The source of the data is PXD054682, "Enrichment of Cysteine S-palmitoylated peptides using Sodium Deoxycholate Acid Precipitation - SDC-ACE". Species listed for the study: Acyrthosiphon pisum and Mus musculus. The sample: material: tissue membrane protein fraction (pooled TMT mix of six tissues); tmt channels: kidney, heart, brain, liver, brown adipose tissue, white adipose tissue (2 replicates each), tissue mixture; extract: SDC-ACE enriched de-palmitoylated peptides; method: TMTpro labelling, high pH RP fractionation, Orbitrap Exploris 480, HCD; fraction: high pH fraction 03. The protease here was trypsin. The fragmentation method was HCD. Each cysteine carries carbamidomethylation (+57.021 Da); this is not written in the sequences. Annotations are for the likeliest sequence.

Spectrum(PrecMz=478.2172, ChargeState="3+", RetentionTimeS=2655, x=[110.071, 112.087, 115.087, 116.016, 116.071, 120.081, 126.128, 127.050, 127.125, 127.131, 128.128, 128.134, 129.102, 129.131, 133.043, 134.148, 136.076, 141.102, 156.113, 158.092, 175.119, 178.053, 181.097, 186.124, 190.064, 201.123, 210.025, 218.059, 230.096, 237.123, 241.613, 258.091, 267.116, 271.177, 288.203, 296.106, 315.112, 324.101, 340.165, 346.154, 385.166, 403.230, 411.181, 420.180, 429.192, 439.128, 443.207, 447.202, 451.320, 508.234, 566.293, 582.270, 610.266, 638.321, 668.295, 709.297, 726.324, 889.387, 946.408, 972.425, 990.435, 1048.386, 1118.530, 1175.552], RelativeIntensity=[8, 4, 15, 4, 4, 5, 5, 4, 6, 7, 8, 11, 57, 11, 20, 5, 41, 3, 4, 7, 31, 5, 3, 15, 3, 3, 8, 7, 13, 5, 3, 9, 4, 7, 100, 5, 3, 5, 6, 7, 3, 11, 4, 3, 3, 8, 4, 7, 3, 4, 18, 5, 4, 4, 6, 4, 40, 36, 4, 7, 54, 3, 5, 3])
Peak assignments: 112.087: Imm-R-17; 133.043: Imm-C(cam); 136.076: Imm-Y; 158.092: y1-17; 175.119: y1; 186.124: int(GK); 190.064: int(CG-28); 218.059: int(CG); 230.096: a2; 258.091: b2; 271.177: y2-17; 288.203: y2; 296.106: int(YC-28); 315.112: b3; 324.101: int(YC); 346.154: int(CGK); 403.230: y3; 439.128: int(CYD); 443.207: b4; 447.202: int(CGKT); 566.293: y4; 668.295: y10^2; 709.297: y5-17; 726.324: y5; 889.387: y6; 972.425: y7-18; 990.435: y7; 1118.530: y8; 1175.552: y9
Shortlist:
- PCGKTYCYDLR (prob. 99%)
Modified residues: only the fixed ones; Precursor error: +1.6 ppm; Cleavages seen: 10 of 10; Protein: Mitochondrial carrier homolog 2 (Mtch2, Q791V5); Protein's organism: Mus musculus; Observed mass: 1431.630 Da